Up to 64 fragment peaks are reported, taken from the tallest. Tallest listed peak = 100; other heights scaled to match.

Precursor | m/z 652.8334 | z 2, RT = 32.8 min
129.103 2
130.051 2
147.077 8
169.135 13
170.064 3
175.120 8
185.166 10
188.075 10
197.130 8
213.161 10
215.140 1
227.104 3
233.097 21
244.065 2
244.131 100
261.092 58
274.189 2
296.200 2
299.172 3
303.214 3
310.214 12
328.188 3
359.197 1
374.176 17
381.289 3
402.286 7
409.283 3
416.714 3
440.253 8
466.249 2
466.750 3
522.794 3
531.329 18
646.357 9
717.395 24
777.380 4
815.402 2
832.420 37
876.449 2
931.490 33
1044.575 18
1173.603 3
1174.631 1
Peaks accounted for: 175.120 [y1]; 274.189 [y2]; 402.286 [y3]; 531.329 [y4]; 646.357 [y5]; 717.395 [y6]; 359.197 [y6++]; 832.420 [y7]; 416.714 [y7++]; 931.490 [y8]; 466.249 [y8++]; 1044.575 [y9]; 522.794 [y9++]; 261.092 [b2]; 374.176 [b3]; 815.402 [y7-NH3]; 233.097 [a2]; 185.166 [internal IV-CO]; 213.161 [internal IV]; 328.188 [internal IVD]; 466.750 [y8++ iso1]
Proposed peptide: MEIVDADEKVR
Est. probability: 99%
Theoretical neutral mass: 1303.6442 Da
Explained intensity: 59%
Bonds covered: 9 of 10
Protein's organism: Homo sapiens
Precursor neutral mass: 1303.652 Da
Order not fixed by the main ion series: M1-E2

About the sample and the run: The sample material stems from Homo sapiens. Fragmentation was carried out by HCD.